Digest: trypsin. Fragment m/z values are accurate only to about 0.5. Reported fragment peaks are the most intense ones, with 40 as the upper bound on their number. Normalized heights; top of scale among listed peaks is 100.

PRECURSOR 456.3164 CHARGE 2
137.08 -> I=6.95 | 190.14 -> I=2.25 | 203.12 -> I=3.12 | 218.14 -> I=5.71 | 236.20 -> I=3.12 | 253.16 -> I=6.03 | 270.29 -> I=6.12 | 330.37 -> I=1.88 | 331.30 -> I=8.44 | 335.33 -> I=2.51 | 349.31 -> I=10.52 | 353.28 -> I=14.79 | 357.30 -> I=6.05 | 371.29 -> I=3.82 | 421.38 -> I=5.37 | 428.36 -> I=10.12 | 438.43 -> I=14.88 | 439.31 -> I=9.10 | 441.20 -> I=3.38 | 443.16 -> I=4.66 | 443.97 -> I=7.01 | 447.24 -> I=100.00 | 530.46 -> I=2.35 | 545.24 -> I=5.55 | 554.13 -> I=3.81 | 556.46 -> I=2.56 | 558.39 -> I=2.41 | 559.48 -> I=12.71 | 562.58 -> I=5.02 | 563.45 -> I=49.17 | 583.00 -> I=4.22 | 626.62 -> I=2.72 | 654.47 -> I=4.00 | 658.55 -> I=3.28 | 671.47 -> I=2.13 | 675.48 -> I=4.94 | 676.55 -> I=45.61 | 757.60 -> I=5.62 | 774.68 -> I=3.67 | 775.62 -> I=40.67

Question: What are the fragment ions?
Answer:
236.20  b2+
331.30  b3-H2O+
335.33  y3-H2O+
349.31  b3+
353.28  y3+
428.36  b4-H2O+
447.24  precursor-H2O++
559.48  b5+
563.45  y5+
658.55  y6-H2O+
676.55  y6+
775.62  y7+

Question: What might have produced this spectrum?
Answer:
* K(+8.01)VIPIPTK(+8.01) (99%)

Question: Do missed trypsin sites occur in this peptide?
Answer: There are none.